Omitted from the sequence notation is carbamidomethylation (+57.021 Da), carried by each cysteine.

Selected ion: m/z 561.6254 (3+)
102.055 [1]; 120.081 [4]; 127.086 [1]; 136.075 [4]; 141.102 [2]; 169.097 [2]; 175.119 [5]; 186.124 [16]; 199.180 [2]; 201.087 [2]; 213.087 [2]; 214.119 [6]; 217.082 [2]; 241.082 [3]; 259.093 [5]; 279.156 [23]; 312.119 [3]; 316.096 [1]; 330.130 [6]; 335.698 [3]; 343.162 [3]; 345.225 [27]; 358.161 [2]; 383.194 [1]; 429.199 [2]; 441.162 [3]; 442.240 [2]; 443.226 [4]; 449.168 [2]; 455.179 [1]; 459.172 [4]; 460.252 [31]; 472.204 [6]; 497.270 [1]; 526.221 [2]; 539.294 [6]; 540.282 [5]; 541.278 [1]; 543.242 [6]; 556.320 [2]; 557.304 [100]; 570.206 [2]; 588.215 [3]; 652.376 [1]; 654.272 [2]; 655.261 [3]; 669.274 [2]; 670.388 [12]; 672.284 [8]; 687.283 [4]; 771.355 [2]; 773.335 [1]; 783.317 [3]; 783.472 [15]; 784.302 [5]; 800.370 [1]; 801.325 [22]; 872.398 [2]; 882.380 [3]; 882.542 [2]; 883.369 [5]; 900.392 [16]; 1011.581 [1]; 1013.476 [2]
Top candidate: NVEEAEEVILPN(deam)GIR
Chance of being right: 99%
Mods: deamidation on N12 | Calculated mass: 1681.8523 Da | Protein: peptidylprolyl isomerase (KIW84_070097, A0A9D4ZTX9) | Position in protein: 125-139
Interpreted peaks: 175.12: y1, 345.23: y3, 460.25: y4, 557.30: y5, 279.16: y5++, 670.39: y6, 335.70: y6++, 783.47: y7, 882.54: y8, 1011.58: y9, 214.12: b2, 343.16: b3, 472.20: b4, 543.24: b5, 672.28: b6, 801.33: b7, 900.39: b8, 1013.48: b9, 442.24: y4-H2O, 443.23: y4-NH3, 540.28: y5-NH3, 455.18: b4-NH3, 654.27: b6-H2O, 655.26: b6-NH3, 783.32: b7-H2O, 784.30: b7-NH3, 882.38: b8-H2O, 883.37: b8-NH3, 186.12: a2, 773.34: a7, 872.40: a8, 201.09: internal-EA, 213.09: internal-PN(deam), 241.08: internal-EE-H2O, 259.09: internal-EE, 312.12: internal-EEA-H2O, 330.13: internal-EEA, 358.16: internal-VEE, 383.19: internal-LPN(deam)G, 429.20: internal-VEEA, 459.17: internal-EEAE, 102.06: Imm-E

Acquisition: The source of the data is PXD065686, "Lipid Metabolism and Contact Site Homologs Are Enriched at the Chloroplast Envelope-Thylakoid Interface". The material is from Lathyrus oleraceus. Conditions of this sample: material: chloroplast membrane fraction; extract: sucrose gradient membrane fraction, in-gel tryptic digest. Enzyme: trypsin. Mass spectrometer: Orbitrap Eclipse.